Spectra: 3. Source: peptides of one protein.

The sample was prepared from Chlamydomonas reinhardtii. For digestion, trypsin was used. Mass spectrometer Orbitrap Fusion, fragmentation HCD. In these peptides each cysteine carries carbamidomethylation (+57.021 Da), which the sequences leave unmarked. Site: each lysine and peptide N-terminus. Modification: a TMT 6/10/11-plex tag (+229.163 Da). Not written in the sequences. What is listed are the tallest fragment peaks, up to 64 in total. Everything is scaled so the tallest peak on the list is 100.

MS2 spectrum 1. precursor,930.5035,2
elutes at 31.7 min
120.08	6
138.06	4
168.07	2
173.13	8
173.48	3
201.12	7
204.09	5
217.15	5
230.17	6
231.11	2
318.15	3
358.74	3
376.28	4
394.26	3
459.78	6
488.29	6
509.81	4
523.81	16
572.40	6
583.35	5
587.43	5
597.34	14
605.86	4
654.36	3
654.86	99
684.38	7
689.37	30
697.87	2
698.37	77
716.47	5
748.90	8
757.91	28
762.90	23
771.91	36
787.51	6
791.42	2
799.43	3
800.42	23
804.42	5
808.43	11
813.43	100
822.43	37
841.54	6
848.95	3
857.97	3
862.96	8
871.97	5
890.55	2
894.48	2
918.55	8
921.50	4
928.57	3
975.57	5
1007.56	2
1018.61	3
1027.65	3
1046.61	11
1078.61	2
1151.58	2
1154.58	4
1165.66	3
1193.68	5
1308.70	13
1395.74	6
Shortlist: {"KEAMGAFDSFTVV": "99%"}
Peak labels: 120.08 -> F immonium; 173.13 -> internal TV-CO; 201.12 -> internal TV; 217.15 -> y2; 230.17 -> whole tag; 523.81 -> b6^2+; 587.43 -> b1; 597.34 -> b7^2+; 654.86 -> b8^2+; 689.37 -> b9-H2O^2+; 698.37 -> b9^2+; 716.47 -> b2; 762.90 -> b10-H2O^2+; 771.91 -> b10^2+; 787.51 -> b3; 813.43 -> b11-H2O^2+; 822.43 -> b11^2+; 862.96 -> b12-H2O^2+; 871.97 -> b12^2+; 890.55 -> a4; 918.55 -> b4; 921.50 -> precursor-H2O^2+; 975.57 -> b5; 1018.61 -> a6; 1046.61 -> b6; 1193.68 -> b7; 1308.70 -> b8; 1395.74 -> b9

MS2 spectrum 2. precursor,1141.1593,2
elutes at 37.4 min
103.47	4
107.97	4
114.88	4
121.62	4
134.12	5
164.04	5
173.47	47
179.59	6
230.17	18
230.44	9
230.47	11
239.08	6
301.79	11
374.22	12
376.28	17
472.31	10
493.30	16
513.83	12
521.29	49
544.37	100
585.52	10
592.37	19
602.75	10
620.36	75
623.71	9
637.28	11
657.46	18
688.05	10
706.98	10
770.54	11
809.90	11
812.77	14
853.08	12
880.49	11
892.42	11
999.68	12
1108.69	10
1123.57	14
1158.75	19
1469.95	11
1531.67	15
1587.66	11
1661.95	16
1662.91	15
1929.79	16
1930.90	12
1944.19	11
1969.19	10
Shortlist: {"SGFVPYAGDGFALLLPAK": "99%"}
Peak labels: 230.17 -> whole tag; 374.22 -> b2; 376.28 -> y1; 493.30 -> a3; 521.29 -> b3; 544.37 -> y3; 592.37 -> a4; 620.36 -> b4; 657.46 -> y4; 770.54 -> y5; 880.49 -> b6; 1123.57 -> b9; 1158.75 -> y9; 1661.95 -> y14

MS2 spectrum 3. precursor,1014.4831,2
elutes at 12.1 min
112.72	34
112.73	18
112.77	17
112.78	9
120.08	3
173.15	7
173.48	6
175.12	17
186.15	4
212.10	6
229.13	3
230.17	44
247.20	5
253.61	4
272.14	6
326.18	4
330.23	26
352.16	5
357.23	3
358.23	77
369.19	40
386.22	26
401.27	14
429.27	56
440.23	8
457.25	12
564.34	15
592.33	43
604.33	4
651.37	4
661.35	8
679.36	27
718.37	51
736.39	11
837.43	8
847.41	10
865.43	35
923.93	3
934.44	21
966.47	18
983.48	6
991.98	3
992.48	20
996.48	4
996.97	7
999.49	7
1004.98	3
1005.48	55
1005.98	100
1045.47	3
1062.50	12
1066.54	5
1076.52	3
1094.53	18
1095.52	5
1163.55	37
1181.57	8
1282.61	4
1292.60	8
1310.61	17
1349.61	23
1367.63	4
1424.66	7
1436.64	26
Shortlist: {"QAYSGETQSEGGFAPNR": "99%"}
Peak labels: 120.08 -> F immonium; 175.12 -> y1; 212.10 -> internal PN; 230.17 -> whole tag; 272.14 -> y2-NH3; 330.23 -> a1; 358.23 -> b1; 369.19 -> y3-NH3; 386.22 -> y3; 401.27 -> a2; 429.27 -> b2; 440.23 -> y4-NH3; 457.25 -> y4; 564.34 -> a3; 592.33 -> b3; 604.33 -> y5; 651.37 -> a4; 661.35 -> y6; 679.36 -> b4; 718.37 -> y7; 736.39 -> b5; 837.43 -> a6; 847.41 -> y8; 865.43 -> b6; 934.44 -> y9; 966.47 -> b7; 1005.48 -> precursor-H2O^2+; 1005.98 -> precursor-NH3^2+; 1045.47 -> y10-NH3; 1062.50 -> y10; 1066.54 -> a8; 1076.52 -> b8-H2O; 1094.53 -> b8; 1163.55 -> y11; 1181.57 -> b9; 1282.61 -> a10; 1292.60 -> y12; 1310.61 -> b10; 1349.61 -> y13; 1367.63 -> b11; 1424.66 -> b12; 1436.64 -> y14

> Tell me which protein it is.
Oxygen-evolving enhancer protein 2, chloroplastic (PSBP, P11471).

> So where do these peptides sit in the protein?
SGFVPYAGDGFALLLPAK (73-90), QAYSGETQSEGGFAPNR (148-164), KEAMGAFDSFTVV (233-245).

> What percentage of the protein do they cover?
The coverage comes to 48 of 245 residues, or 20%.